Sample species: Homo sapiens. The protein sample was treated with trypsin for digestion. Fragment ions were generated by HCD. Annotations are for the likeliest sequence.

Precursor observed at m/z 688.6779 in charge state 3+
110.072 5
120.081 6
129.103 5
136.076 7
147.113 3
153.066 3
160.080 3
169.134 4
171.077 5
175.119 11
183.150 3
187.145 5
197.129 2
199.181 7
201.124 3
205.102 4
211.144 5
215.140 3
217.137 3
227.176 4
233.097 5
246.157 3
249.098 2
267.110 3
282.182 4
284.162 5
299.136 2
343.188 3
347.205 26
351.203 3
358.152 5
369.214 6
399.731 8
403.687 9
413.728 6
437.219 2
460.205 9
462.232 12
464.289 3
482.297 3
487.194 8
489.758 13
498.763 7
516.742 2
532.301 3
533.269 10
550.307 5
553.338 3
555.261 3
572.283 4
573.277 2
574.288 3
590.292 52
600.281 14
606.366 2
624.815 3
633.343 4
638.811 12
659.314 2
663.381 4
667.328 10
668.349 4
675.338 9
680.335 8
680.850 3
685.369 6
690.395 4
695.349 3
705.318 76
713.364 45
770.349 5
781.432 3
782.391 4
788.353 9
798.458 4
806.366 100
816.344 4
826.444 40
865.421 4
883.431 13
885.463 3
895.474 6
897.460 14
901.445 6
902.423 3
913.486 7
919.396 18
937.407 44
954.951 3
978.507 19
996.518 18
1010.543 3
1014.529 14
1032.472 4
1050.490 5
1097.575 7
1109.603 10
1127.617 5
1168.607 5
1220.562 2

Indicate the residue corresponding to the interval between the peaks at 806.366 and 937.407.
Peak-to-peak difference 131.041; matches methionine (M), residue mass 131.040.

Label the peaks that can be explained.
175.12 y1 | 246.16 y2 | 347.21 y3 | 462.23 y4 | 533.27 y5 | 590.29 y6 | 705.32 y7 | 806.37 y8 | 403.69 y8++ | 937.41 y9 | 1050.49 y10 | 358.15 b3 | 487.19 b4 | 600.28 b5 | 713.36 b6 | 826.44 b7 | 413.73 b7++ | 913.49 b8 | 1014.53 b9 | 1127.62 b10 | 572.28 y6-H2O | 788.35 y8-H2O | 919.40 y9-H2O | 460.21 y9-H2O++ | 1032.47 y10-H2O | 516.74 y10-H2O++ | 1220.56 y12-H2O | 667.33 y13-H2O++ | 695.35 b6-H2O | 895.47 b8-H2O | 996.52 b9-H2O | 498.76 b9-H2O++ | 1109.60 b10-H2O | 685.37 a6 | 798.46 a7 | 187.15 int TL-CO | 197.13 int TL-H2O | 199.18 int LL-CO | 201.12 int IS | 205.10 int MT-CO | 215.14 int TL | 227.18 int LL | 233.10 int MT | 249.10 int HE-H2O | 267.11 int HE | 437.22 int GHEL | 110.07 immonium H | 136.08 immonium Y

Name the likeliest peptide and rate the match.
1) YGHELLISTLMTN[Deamidated]GADTAR: 0.99